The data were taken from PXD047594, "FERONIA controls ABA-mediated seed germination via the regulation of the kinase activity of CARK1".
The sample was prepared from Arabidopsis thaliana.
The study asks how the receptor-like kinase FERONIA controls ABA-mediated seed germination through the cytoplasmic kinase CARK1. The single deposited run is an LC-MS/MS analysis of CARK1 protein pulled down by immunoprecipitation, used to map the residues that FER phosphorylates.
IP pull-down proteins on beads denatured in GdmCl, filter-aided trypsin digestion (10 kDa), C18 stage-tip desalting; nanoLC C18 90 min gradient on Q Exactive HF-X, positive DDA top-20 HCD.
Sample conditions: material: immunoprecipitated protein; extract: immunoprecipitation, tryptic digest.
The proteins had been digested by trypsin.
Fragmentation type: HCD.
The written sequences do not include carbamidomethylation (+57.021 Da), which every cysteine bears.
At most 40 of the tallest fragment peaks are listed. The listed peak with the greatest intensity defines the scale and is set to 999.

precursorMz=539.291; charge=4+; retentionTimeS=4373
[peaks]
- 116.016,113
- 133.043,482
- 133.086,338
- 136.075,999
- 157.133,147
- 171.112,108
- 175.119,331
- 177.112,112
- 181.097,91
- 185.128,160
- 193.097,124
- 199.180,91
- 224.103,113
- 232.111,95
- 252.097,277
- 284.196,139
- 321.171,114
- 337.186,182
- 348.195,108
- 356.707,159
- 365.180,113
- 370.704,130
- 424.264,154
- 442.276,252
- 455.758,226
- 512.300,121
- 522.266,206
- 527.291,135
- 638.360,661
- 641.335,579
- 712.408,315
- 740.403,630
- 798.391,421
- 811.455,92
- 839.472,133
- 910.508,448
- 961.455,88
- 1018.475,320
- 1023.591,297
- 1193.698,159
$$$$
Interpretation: LRQENVVALLGYCVD(-h2o)GPLR
Estimated probability: 85%
Theoretical neutral mass: 2153.1415 Da
Bonds covered: 12 of 18
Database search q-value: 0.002
What each peak is:
immonium C(cam) 133.043
immonium Y 136.075
int(AL-CO) 157.133
int(VA) 171.112
y1 175.119
int(AL) 185.128
int(D(-h2o)GP) 252.097
int(VAL) 284.196
b5^2 321.171
int(D(-h2o)GPL) 365.180
b6^2 370.704
y4-H2O 424.264
y4 442.276
b8^2 455.758
b9^2 512.300
y5-NH3 522.266
b4 527.291
y6 638.360
b5 641.335
a6 712.408
b6 740.403
y7 798.391
b7 839.472
b8 910.508
y8 961.455
y9 1018.475
b9 1023.591
b11 1193.698